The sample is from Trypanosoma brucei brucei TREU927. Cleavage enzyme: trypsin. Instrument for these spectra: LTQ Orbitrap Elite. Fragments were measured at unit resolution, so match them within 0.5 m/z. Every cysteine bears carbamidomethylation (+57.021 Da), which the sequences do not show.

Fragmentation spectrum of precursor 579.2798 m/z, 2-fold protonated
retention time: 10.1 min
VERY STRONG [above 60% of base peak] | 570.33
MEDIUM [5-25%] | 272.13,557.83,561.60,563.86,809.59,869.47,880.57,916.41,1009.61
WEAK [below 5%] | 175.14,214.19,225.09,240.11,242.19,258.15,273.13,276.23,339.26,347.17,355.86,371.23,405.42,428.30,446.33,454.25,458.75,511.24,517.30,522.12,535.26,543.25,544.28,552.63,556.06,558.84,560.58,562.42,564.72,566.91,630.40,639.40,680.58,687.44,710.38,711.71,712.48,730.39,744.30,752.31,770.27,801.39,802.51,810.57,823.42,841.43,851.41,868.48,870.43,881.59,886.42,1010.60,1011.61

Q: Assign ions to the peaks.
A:
272.13	y2
428.30	y4
543.25	y5
687.44	y7
744.30	y8
801.39	y9
916.41	y10
886.42	b10
454.25	b5-NH3
770.27	b9-NH3
869.47	b10-NH3
570.33	p-H2O++
802.51	y9 isotope
870.43	b10-NH3 isotope

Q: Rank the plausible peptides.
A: QLDGGGSDGVPR (very strong, 99%)

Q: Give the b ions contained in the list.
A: b10.